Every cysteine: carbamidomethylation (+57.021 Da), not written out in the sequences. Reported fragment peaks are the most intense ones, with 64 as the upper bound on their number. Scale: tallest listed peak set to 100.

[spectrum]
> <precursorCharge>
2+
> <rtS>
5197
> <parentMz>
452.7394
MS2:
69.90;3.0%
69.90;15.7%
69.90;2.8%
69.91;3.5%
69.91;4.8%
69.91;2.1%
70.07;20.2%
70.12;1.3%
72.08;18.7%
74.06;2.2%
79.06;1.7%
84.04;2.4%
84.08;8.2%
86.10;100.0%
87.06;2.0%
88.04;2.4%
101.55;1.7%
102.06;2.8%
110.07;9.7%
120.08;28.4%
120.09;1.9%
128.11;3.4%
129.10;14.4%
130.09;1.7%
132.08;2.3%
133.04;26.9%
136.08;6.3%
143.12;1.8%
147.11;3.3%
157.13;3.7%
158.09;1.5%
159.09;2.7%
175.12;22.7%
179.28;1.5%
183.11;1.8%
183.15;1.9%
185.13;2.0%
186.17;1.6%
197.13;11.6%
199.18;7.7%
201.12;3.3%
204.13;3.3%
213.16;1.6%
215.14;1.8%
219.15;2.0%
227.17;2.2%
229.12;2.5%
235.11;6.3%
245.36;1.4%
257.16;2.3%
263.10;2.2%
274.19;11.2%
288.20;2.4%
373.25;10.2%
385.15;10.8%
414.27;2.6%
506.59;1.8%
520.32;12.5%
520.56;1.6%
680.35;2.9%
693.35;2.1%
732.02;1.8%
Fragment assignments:
imm. L/I 86.10
imm. F 120.08
imm. C(cam) 133.04
y1 175.12
imm. V 72.08
y4 520.32
a2 197.13
y2 274.19
b3 385.15
y3 373.25
y5 680.35
a1 84.04
y2-17 257.16
y1-17 158.09
Shortlist:
  (-17.03)-QLCFVVR (near certain, 99%)
Chemical formula: C41H65N11O10S
Monoisotopic mass: 903.4637 Da
From protein: Interleukin-13 receptor subunit alpha-2 (IL13RA2, Q14627)
Species: Homo sapiens
Observed mass: 903.464 Da

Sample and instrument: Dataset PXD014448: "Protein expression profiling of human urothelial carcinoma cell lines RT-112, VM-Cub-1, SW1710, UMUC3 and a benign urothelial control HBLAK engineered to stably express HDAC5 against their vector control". The biological source of the sample is Homo sapiens. Sample conditions: strain: UM-UC-3; material: cultured cells; genotype: empty vector control; health: urothelial carcinoma; medium: DMEM GlutaMAX with 10% fetal calf serum. Peptides were produced with trypsin as the protease. Mass spectrometer Q Exactive, fragmentation HCD.